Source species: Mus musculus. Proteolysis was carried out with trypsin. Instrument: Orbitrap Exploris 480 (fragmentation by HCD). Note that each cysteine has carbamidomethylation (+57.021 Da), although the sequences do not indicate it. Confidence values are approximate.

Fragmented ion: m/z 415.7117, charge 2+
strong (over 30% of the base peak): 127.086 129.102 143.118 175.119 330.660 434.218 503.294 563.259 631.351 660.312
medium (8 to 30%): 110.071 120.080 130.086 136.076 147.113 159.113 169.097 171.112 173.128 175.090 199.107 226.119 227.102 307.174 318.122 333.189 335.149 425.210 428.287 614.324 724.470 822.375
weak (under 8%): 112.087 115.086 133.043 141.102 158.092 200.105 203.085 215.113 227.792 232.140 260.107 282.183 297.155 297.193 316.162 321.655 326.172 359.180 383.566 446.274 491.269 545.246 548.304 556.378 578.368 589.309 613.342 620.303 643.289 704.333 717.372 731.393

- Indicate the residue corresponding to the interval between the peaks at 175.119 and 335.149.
  The observed gap, 160.030, agrees with the residue mass of cysteine (C) with carbamidomethylation, 160.031.

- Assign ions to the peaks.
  {"175.119": "y1 +R", "335.149": "y2 +C", "434.218": "y3 +V", "563.259": "y4 +E", "660.312": "y5 +P", "330.660": "y5 2+", "171.112": "b2 +AV", "158.092": "y1-NH3", "318.122": "y2-NH3", "545.246": "y4-H2O", "643.289": "y5-NH3", "321.655": "y5-H2O 2+", "143.118": "a2", "199.107": "int. PE-CO", "227.102": "int. PE", "260.107": "int. VC", "326.172": "int. VPE", "112.087": "immonium R-NH3", "133.043": "immonium C(cam)"}

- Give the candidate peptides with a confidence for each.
  AVPEVCR
ID confidence: 98%
Close rivals: none

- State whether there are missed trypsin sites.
  Missed sites: 0.

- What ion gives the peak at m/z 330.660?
  m/z 330.660: y5 2+, the last 5 residues (PEVCR), charge 2+.

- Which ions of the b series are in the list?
  b2.

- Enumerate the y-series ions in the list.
  y1, y2, y3, y4 and y5.